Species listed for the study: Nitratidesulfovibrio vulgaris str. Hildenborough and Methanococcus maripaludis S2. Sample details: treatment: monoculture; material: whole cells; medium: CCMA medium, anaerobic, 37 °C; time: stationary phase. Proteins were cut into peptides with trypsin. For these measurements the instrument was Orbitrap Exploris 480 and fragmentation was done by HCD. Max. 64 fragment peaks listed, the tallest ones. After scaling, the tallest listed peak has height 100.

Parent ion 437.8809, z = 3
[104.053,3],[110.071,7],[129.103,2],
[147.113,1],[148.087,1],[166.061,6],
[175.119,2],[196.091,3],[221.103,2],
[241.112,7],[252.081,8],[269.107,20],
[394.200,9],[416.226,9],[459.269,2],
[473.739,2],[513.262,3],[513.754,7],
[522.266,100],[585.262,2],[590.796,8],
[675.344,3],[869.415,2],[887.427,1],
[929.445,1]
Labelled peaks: 175.119 = y1 +R, 459.269 = y4 +LGN, 675.344 = y6 +SE, 416.226 = y7^2+ +R, 473.739 = y8^2+ +D, 522.266 = y9^2+ +P, 590.796 = y10^2+ +H, 394.200 = y10^3+, 269.107 = b2 +MH, 929.445 = y8-NH3, 513.262 = y9-H2O^2+, 513.754 = y9-NH3^2+, 241.112 = a2, 585.262 = int. PDRSE, 104.053 = imm. M, 110.071 = imm. H
Shortlist: {"MHPDRSELGNR": "firm"}
Modifications: none
Calculated monoisotopic mass: 1310.6150 Da
Explained intensity: 87%
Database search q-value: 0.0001
Stretches of unproven order: S6-E7, L8-N10